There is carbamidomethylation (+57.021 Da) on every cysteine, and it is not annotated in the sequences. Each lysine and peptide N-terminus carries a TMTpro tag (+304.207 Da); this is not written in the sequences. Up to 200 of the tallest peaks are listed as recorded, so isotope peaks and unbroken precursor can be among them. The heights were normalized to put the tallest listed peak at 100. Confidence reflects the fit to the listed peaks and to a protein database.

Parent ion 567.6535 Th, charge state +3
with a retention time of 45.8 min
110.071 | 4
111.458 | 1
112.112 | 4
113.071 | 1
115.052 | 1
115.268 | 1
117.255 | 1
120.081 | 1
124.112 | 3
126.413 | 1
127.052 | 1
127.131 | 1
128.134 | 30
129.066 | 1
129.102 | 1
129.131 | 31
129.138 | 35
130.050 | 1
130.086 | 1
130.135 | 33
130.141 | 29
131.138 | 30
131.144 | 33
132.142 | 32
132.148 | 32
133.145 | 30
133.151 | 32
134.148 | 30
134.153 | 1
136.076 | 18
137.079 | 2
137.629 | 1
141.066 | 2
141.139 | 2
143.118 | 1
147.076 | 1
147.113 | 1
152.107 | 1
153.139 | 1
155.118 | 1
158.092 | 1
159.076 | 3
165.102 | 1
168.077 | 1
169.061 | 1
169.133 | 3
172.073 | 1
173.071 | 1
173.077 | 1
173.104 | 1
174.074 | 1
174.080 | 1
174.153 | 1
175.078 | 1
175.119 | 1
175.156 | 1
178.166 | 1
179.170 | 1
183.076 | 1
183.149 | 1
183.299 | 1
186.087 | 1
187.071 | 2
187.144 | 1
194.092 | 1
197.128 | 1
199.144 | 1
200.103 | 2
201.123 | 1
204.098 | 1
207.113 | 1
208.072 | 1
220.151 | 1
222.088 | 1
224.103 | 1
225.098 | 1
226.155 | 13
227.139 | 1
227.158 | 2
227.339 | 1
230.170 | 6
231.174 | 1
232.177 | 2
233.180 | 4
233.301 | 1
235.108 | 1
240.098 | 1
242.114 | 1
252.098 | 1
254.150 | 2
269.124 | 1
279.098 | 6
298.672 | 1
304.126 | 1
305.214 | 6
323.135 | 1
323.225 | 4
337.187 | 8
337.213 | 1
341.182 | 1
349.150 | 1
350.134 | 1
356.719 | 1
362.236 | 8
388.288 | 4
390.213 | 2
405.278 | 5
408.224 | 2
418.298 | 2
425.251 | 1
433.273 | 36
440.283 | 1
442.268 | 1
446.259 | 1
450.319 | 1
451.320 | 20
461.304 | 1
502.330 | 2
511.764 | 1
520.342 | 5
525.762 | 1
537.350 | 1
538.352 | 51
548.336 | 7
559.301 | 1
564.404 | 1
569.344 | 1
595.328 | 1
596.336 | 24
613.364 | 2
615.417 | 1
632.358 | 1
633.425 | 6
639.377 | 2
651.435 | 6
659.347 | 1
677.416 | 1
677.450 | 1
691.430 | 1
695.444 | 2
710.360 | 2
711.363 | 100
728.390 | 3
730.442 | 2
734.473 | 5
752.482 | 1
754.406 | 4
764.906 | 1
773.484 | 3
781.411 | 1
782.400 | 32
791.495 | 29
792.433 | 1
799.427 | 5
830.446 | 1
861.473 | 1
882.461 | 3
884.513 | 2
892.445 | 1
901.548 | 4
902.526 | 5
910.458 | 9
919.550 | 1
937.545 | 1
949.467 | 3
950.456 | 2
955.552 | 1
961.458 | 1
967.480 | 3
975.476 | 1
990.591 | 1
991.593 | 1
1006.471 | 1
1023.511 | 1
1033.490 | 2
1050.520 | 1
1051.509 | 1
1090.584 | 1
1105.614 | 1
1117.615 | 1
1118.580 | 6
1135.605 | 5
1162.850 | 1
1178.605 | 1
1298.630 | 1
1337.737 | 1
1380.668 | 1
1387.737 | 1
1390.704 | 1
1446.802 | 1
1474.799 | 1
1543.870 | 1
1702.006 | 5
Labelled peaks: y1 451.320, y2 538.352, y3 651.435, y4 734.473, y5 791.495, y6 919.550, y7 990.591, y8 1105.614, b1 362.236, b2 433.273, b3 596.336, b4 711.363, b5 782.400, b6 910.458, b7 967.480, b8 1050.520, y2-H2O 520.342, y3-H2O 633.425, y5-H2O 773.484, y6-H2O 901.548, y6-NH3 902.526, b6-H2O 892.445, b7-H2O 949.467, b7-NH3 950.456, b8-NH3 1033.490, a2 405.278, a5 754.406, a6 882.461, internal GT(-18.01)-CO 113.071, internal GT(-18.01) 141.066, internal QG-CO 158.092, internal DA-CO 159.076, internal T(-18.01)L-CO 169.133, internal QG 186.087, internal DA 187.071, internal T(-18.01)L 197.128, internal AQ 200.103, internal LS 201.123, internal AY-CO 207.113, internal AY 235.108, internal GT(-18.01)L 254.150, internal QGT(-18.01) 269.124, internal YD 279.098, internal GT(-18.01)LS 341.182, internal AYD 350.134, immonium Y 136.076, whole tag 305.214, reporter ion 127.131, reporter ion 128.134, reporter ion 129.131, reporter ion 129.138, reporter ion 130.135, reporter ion 130.141, reporter ion 131.138, reporter ion 131.144, reporter ion 132.142, reporter ion 132.148, reporter ion 133.145, reporter ion 133.151, reporter ion 134.148, reporter ion 134.153, immonium Y M+1 137.079, y7 M+1 991.593
First choice: GAYDAQGT(-18.01)LSK
How sure: very likely, 90%
Mods: dehydration on T8
Formula: C63[13C]14H123N15[15N]4O23
Matched intensity: 83%
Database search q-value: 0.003
Species: Rattus norvegicus

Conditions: The sample derives from Rattus norvegicus. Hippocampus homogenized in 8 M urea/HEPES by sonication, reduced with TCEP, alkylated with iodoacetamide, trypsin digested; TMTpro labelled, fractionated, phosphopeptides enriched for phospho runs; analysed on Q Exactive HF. The sample: material: hippocampus; time: aged (70 weeks old at start); tmt mix: ethanol gavage and water gavage rats; fraction: 3. The protease used was trypsin. Mass spectrometer used: Q Exactive HF.